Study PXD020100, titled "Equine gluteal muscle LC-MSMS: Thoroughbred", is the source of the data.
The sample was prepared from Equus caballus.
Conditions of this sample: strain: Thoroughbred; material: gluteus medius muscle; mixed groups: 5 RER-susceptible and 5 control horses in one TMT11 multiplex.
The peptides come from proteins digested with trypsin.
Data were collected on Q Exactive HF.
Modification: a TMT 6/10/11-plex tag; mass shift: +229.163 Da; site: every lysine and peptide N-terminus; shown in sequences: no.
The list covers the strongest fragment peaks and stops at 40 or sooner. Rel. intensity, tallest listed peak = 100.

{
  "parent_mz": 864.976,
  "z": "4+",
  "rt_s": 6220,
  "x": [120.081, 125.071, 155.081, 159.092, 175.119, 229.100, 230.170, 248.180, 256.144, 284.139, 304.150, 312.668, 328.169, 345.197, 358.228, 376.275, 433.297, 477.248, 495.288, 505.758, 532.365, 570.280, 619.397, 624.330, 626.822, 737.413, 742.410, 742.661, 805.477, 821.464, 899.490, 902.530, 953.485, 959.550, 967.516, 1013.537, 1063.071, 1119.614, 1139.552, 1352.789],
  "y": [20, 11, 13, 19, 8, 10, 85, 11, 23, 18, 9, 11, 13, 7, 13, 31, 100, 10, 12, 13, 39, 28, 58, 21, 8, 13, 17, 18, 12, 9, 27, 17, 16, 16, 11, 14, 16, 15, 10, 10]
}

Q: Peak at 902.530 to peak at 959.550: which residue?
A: The gap amounts to 57.020; the matching residue is glycine (G) at residue mass 57.021.

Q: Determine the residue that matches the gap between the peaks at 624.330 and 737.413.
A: The residue matching the gap of 113.083 is leucine or isoleucine (L/I), residue mass 113.084.

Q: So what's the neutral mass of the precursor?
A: 3455.875 Da, calculated as (m/z − 1.00728) × 4.

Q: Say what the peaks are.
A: 120.081 imm F; 155.081 int(GP); 159.092 imm W; 229.100 int(PM); 230.170 cleaved tag; 256.144 int(PW-CO); 284.139 int(PW); 312.668 b3²⁺; 328.169 int(PMV); 358.228 b1; 376.275 y1; 433.297 y2; 477.248 b6²⁺; 495.288 b2; 505.758 b7²⁺; 532.365 y3; 570.280 b8²⁺; 619.397 y4; 624.330 b3; 626.822 b9²⁺; 737.413 b4; 805.477 y5; 899.490 b12²⁺; 902.530 y6; 953.485 b6; 959.550 y7; 1013.537 b14²⁺; 1063.071 b15²⁺; 1119.614 b16²⁺; 1139.552 b8

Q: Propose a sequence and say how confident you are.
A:
- QHEITDGEITSKPMVLFLGPWSVGK [99%]

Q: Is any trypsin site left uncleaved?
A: Zero.